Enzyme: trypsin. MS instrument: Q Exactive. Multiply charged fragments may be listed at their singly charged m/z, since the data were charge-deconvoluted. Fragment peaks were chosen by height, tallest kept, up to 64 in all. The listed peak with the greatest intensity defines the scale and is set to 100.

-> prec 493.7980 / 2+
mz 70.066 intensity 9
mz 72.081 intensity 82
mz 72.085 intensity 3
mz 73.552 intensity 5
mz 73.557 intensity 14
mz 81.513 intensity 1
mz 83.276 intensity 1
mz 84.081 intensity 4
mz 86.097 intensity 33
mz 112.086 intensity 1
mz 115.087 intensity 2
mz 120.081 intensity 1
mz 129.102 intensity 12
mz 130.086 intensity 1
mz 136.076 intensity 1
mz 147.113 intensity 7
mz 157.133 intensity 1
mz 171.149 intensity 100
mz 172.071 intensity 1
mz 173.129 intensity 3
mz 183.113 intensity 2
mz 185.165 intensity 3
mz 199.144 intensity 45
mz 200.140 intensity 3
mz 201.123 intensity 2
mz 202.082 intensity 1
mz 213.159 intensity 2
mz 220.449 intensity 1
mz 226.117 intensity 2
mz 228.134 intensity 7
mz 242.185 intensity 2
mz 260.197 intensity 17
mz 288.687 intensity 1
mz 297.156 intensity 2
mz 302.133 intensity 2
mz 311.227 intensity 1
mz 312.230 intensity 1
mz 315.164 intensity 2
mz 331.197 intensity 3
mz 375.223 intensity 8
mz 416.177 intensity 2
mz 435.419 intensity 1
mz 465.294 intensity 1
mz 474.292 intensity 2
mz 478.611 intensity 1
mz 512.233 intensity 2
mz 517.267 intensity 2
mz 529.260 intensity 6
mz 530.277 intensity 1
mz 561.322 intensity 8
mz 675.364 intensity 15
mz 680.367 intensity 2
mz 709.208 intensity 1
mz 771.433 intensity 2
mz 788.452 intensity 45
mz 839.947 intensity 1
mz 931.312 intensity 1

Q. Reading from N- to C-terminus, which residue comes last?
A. Lysine, written K.

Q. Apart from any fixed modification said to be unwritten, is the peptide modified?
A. Nope.

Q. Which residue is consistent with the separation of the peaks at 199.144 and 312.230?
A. The residue matching the gap of 113.086 is leucine or isoleucine (L/I), residue mass 113.084.

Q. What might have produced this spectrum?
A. VVLNSVDIK, probability 99%

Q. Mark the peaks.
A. imm V 72.081, imm K-NH3 84.081, imm L/I 86.097, y1-H2O 129.102, y1-NH3 130.086, y1 147.113, a2 171.149, internal-VL-CO 185.165, b2 199.144, internal-LN-CO 200.140, internal-NS 202.082, internal-VL 213.159, internal-LN 228.134, y2-H2O 242.185, y2 260.197, internal-LNS-H2O 297.156, internal-SVD 302.133, b3 312.230, internal-LNS 315.164, y3 375.223, internal-NSVD 416.177, y4 474.292, y5 561.322, y6 675.364, y7 788.452

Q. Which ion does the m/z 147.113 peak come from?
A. The ion observed at m/z 147.113 is y1. It represents the last residue (K), charge 1+.

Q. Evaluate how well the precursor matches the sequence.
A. m/z (calc) = 493.7977; error = +0.7 ppm.

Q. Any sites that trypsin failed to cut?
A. No site was missed.

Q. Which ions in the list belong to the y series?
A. y1, y2, y3, y4, y5, y6 and y7.